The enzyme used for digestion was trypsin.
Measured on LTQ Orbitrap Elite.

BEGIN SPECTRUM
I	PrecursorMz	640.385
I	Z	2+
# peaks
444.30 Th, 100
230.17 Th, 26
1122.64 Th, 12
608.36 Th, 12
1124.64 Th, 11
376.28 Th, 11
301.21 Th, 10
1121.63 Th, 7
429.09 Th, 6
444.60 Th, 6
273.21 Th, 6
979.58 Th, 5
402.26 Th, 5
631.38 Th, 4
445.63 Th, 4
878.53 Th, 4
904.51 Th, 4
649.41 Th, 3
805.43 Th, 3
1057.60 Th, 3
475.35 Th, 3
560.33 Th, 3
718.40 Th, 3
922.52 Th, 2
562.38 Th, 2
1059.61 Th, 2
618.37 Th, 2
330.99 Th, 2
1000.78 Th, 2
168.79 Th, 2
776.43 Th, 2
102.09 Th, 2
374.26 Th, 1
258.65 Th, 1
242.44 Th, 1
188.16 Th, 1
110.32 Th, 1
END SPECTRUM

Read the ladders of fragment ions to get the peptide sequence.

Precursor m/z 640.385, charge 2+, neutral mass 1278.755 Da.

y ladder from the C-terminus, baseline water + proton = 19.018:
y1 376.28: +357.26 = K(+229.16)
y2 475.35: +99.07 = V
y3 562.38: +87.03 = S
y4 649.41: +87.03 = S
y? 878.53: +229.12 = a gap (could be Q + T, in either order)
y? 979.58: +101.05 = T
The last y ion falls 300.18 short of MH+, which corresponds to A with the terminal +229.16

From the N-terminus, the b series, with one proton (1.007) as its origin:
b1 301.21: +300.20 = A with the terminal +229.16
b2 402.26: +101.05 = T
b4 560.33: +158.07 = a gap (could be A + S, or G + T, in either order)
b6 718.40: +158.07 = a gap (could be A + S, or G + T, in either order)
b7 805.43: +87.03 = S
b8 904.51: +99.08 = V
Difference between MH+ less water and the last b ion: 357.24 = K(+229.16)

The complement of y 649.41 lies 71.03 from b 560.33: A

Combined: (tmt)-AT[158.07 Da]ASSVK(tmt). These steps give only the mass of each gap.

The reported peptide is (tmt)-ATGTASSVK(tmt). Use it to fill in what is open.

158.07: GT, 158.069 by calculation
The peptide's calculated mass is 1278.755 Da.

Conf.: 99%
Explained peaks:
  230.17 tag ion
  376.28 y1
  301.21 b1
  273.21 a1
  979.58 y8
  402.26 b2
  631.38 p-18^2+
  878.53 y7
  904.51 b8
  649.41 y4
  805.43 b7
  475.35 y2
  560.33 b4
  718.40 b6
  562.38 y3
  374.26 a2